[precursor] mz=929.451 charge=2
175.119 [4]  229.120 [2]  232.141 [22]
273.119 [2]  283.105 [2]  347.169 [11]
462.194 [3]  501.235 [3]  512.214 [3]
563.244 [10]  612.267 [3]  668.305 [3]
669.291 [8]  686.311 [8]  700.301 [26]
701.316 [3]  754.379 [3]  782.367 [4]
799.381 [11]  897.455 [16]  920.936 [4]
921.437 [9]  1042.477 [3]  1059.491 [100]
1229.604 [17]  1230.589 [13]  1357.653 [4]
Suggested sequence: VETGNQGIPYVHTDDGR (99%)
Modified residues: none | Calculated mass: 1856.8653 Da | Intensity explained: 46% | Bonds covered: 10 of 16 | Neutral mass: 1856.887 Da | Order not shown by the fragments: V1-E2, T3-N5, I8-V11
Marked peaks:
175.119 [4][y1]  229.120 [2][b2]  232.141 [22][y2]
273.119 [2][internal TGN]  283.105 [2][unassigned]  347.169 [11][y3]
462.194 [3][y4]  501.235 [3][b5]  512.214 [3][unassigned]
563.244 [10][y5]  612.267 [3][b6-NH3]  668.305 [3][b7-H2O]
669.291 [8][b7-NH3]  686.311 [8][b7]  700.301 [26][y6]
701.316 [3][unassigned]  754.379 [3][unassigned]  782.367 [4][b8-NH3]
799.381 [11][unassigned]  897.455 [16][unassigned]  920.936 [4][p-NH3++]
921.437 [9][unassigned]  1042.477 [3][b10-NH3]  1059.491 [100][unassigned]
1229.604 [17][y11]  1230.589 [13][unassigned]  1357.653 [4][y12]

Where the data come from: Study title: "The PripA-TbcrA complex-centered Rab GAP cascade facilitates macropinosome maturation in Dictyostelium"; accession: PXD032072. The sample was prepared from Dictyostelium discoideum. The study identifies the PripA-TbcrA complex acting as a Rab GAP cascade during macropinosome maturation in Dictyostelium. Proteins bound to PripA-GFP were pulled down with anti-GFP beads, separated by SDS-PAGE, and each lane was cut into three slices for LC-MS/MS. Proteolysis was carried out with trypsin. Fragment spectra were generated by HCD and measured on Q Exactive.